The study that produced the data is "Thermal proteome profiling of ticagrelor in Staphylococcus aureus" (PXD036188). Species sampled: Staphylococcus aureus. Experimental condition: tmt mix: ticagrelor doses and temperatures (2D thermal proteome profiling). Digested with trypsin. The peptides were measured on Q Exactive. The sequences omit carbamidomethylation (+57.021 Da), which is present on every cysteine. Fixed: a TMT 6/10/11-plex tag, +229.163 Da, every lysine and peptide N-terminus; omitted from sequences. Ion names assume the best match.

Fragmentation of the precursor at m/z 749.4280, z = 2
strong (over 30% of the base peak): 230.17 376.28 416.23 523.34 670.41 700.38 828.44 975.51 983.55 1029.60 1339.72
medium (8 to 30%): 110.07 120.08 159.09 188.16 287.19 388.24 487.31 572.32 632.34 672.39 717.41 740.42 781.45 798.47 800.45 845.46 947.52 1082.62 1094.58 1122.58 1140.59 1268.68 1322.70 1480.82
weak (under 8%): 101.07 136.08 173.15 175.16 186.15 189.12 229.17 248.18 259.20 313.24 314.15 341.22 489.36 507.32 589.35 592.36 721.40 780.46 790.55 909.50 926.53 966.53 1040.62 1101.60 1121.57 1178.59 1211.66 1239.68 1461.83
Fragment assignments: 376.28 = y1 +K; 523.34 = y2 +F; 670.41 = y3 +F; 798.47 = y4 +Q; 926.53 = y5 +Q; 983.55 = y6 +G; 1082.62 = y7 +V; 1211.66 = y8 +E; 287.19 = b1 +G; 416.23 = b2 +E; 572.32 = b4 +VG; 700.38 = b5 +Q; 828.44 = b6 +Q; 975.51 = b7 +F; 1122.58 = b8 +F; 780.46 = y4-H2O; 781.45 = y4-NH3; 909.50 = y5-NH3; 966.53 = y6-NH3; 259.20 = a1; 388.24 = a2; 487.31 = a3; 672.39 = a5; 800.45 = a6; 947.52 = a7; 1094.58 = a8; 740.42 = parent-H2O^2+; 314.15 = internal GQQ; 101.07 = imm Q; 120.08 = imm F; 230.17 = tag ion
Top hit: GEVGQQFFK
Chance of being right: 99%
Formula: C64[13C]8H110N14[15N]2O18; Theoretical neutral mass: 1496.8393 Da; Precursor error: +1.4 ppm; Matched intensity: 71%; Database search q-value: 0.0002; Measured neutral mass: 1496.841 Da